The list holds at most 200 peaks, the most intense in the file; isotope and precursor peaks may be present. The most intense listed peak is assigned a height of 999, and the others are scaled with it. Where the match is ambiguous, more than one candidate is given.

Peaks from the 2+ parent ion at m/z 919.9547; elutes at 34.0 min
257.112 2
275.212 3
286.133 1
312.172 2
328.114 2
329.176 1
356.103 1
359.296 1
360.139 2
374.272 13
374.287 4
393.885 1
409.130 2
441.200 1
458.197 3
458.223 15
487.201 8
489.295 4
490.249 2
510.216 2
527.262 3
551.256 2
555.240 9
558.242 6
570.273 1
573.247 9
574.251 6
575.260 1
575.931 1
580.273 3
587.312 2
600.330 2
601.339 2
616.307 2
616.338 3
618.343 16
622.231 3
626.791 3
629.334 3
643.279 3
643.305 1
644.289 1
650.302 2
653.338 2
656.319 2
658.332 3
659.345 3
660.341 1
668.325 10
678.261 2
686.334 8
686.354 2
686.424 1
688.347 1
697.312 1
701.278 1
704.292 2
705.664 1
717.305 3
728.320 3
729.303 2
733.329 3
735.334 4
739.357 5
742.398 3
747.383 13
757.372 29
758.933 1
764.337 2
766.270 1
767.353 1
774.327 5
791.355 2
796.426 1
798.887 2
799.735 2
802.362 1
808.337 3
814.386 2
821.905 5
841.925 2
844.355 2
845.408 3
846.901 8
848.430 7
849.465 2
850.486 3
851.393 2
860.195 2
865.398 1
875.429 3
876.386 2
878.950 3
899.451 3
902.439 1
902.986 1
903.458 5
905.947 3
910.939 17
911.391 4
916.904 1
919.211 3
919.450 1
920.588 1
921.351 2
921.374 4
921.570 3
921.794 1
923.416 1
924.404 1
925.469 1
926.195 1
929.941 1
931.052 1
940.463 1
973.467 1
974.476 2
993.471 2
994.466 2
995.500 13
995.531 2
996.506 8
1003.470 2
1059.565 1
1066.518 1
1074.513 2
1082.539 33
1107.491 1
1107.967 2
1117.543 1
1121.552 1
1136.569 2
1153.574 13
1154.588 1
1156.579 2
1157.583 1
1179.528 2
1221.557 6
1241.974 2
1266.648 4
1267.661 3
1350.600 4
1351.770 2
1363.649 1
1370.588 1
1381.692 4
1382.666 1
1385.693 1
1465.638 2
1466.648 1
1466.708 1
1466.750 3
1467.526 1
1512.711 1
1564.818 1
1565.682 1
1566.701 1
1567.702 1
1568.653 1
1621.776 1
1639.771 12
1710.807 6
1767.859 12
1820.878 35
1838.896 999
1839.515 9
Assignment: AKEEDLASFTEEDVKK (high)
Formula: C79H127N19O31; Calculated monoisotopic mass: 1837.8945 Da; Error: +0.2 ppm; Share of listed intensity explained: 82%; Cleavages seen: 15 of 15; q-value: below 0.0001; Precursor neutral mass: 1837.895 Da; Stretches of unproven order: none
Matched peaks: 275.212 [y2], 374.272 [y3], 489.295 [y4], 618.343 [y5], 747.383 [y6], 848.430 [y7], 995.500 [y8], 1082.539 [y9], 1153.574 [y10], 1266.648 [y11], 1381.692 [y12], 1639.771 [y14], 1767.859 [y15], 329.176 [b3], 458.223 [b4], 573.247 [b5], 686.334 [b6], 757.372 [b7], 1221.557 [b11], 1350.600 [b12], 1465.638 [b13], 733.329 [b13^2], 846.901 [b15^2], 600.330 [y5-18], 1363.649 [y12-18], 1621.776 [y14-18], 875.429 [y15-18^2], 441.200 [b4-17], 555.240 [b5-18], 668.325 [b6-18], 739.357 [b7-18], 973.467 [b9-18], 1074.513 [b10-18], 774.327 [b14-17^2], 910.939 [prec-18^2], 1838.896 [prec], 574.251 [b5 M+1], 996.506 [y8 M+1], 1267.661 [y11 M+1], 1466.648 [b13 M+1]

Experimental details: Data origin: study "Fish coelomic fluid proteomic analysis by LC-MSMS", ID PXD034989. Digestion protease: trypsin. Analysis was carried out on timsTOF Pro.